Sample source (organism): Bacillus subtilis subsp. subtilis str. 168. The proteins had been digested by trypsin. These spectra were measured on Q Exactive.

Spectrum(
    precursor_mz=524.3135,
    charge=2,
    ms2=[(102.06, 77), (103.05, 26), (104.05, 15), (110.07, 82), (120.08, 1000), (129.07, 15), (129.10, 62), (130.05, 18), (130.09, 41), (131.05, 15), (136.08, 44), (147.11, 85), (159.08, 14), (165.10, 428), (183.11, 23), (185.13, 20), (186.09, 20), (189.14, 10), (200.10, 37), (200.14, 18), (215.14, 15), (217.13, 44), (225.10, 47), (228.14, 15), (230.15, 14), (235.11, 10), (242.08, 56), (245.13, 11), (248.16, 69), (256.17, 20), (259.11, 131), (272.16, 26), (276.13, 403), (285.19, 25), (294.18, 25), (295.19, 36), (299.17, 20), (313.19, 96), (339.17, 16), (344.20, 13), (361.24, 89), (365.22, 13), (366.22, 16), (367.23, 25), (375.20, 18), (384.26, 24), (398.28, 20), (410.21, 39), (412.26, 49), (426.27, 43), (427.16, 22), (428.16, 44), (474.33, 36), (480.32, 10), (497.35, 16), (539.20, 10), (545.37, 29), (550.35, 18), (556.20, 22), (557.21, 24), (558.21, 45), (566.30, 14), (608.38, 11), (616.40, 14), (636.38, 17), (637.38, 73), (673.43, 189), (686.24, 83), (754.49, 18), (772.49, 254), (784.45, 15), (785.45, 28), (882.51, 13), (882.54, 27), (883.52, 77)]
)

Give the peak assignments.
immonium F (120.08), internal GA (129.07), y(1)-18 (129.10), y(1)-17 (130.09), y(1) (147.11), internal AL (185.13), internal GAA (200.10), internal QV-28 (200.14), internal LT (215.14), internal QV (228.14), y(2)-18 (230.15), y(2) (248.16), internal AAL (256.17), b(2)-17 (259.11), b(2) (276.13), internal VGAA (299.17), internal GAAL (313.19), y(3) (361.24), b(3) (375.20), y(4) (474.33), y(5) (545.37), y(6) (616.40), y(7) (673.43), y(8)-18 (754.49), y(8) (772.49), y(9)-18 (882.54)

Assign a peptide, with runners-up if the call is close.
FQVGAALLTK [very strong]

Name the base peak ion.
For m/z 120.08, the assignment is immonium F: the immonium ion of phenylalanine.

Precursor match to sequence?
Referenced to the computed m/z of 524.3135, the error is 0.0 ppm.

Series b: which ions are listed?
b2 and b3.

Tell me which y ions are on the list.
y1, y2, y3, y4, y5, y6, y7 and y8.